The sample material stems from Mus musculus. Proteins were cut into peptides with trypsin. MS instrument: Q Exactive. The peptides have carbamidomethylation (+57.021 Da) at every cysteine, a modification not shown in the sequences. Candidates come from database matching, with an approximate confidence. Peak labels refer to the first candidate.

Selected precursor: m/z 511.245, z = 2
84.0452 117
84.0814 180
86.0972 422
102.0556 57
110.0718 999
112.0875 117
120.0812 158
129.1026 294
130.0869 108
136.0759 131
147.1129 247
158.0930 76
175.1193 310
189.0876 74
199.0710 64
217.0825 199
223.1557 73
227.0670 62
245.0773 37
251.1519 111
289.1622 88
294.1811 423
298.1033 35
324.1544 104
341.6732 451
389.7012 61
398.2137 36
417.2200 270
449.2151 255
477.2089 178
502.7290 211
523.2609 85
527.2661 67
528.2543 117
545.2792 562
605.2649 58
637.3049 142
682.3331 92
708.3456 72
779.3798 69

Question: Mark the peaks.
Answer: 175.12 (y1 +R) | 289.16 (y2 +N) | 417.22 (y3 +Q) | 545.28 (y4 +Q) | 682.33 (y5 +H) | 341.67 (y5²⁺) | 398.21 (y6²⁺ +L) | 227.07 (b2 +[Gln->pyro-Glu]-QD) | 477.21 (b4 +LH) | 605.26 (b5 +Q) | 158.09 (y1-NH3) | 527.27 (y4-H2O) | 528.25 (y4-NH3) | 389.70 (y6-NH3²⁺) | 84.05 (a1) | 199.07 (a2) | 449.22 (a4) | 502.73 (prec-NH3²⁺) | 223.16 (LH-CO internal) | 251.15 (LH internal) | 86.10 (immonium L/I) | 110.07 (immonium H) | 112.09 (immonium R-NH3)

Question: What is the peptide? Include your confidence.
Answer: [Gln->pyro-Glu]-QDLHQQNR - 0.99

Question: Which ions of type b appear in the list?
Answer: b2, b4 and b5.